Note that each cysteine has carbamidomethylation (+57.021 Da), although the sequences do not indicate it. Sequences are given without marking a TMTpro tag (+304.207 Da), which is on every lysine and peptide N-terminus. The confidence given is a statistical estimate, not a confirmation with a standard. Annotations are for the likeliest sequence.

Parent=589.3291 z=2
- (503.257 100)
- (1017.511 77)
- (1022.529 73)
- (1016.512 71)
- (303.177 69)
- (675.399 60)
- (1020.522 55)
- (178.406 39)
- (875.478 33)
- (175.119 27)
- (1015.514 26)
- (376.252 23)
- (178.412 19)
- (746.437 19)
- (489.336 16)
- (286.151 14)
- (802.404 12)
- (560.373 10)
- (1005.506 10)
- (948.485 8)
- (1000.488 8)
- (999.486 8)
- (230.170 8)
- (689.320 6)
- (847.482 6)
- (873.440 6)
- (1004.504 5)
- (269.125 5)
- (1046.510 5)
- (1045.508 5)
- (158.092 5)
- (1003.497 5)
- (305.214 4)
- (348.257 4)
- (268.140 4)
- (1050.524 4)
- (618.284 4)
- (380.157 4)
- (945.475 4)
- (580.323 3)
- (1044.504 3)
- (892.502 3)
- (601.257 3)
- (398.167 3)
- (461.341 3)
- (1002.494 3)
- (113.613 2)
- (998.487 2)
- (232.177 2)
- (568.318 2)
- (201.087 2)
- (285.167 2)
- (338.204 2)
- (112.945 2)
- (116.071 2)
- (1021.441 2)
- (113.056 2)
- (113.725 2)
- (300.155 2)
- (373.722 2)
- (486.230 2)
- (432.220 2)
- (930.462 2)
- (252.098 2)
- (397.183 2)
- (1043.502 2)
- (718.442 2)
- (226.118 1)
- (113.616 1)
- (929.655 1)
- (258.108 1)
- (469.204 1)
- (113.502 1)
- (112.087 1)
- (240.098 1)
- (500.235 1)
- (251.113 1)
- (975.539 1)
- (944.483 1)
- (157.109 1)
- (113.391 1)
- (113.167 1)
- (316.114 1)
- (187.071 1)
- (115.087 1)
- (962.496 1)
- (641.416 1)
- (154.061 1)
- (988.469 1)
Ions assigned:
y1+ 175.12
y2+ 303.18
y3+ 432.22
y4+ 503.26
y5+ 618.28
y6+ 689.32
y7+ 802.40
b1+ 376.25
b2+ 489.34
b3+ 560.37
b4+ 675.40
b5+ 746.44
b6+ 875.48
y1-H2O+ 157.11
y1-NH3+ 158.09
y2-H2O+ 285.17
y2-NH3+ 286.15
y4-NH3+ 486.23
y5-NH3+ 601.26
a1+ 348.26
a2+ 461.34
a5+ 718.44
a6+ 847.48
p-H2O++ 580.32
int. AD 187.07
int. AE 201.09
int. EQ-H2O 240.10
int. EQ 258.11
int. IAD 300.16
int. DAE 316.11
imm R-NH3 112.09
intact tag 305.21
Best candidate: AIADAEQR
Chance of being right: 99%
PTMs: only the fixed ones | Error: +1.1 ppm | Explained intensity: 46% | Bonds covered: 7 of 7 | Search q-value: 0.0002 | Residues whose order the peaks leave open: none

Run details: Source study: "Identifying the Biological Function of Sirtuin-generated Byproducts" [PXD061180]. The sample is from Homo sapiens. The sample: strain: HCT116; material: cell lysate; extract: soluble fraction after 48-58 °C heat gradient; multiplexed treatments: water control, O-acetyl-ADP-ribose, ADP-ribose, nicotinamide, NAD, AMP (1 mM each). Protease used: trypsin. For these measurements the instrument was Orbitrap Fusion Lumos and fragmentation was done by HCD.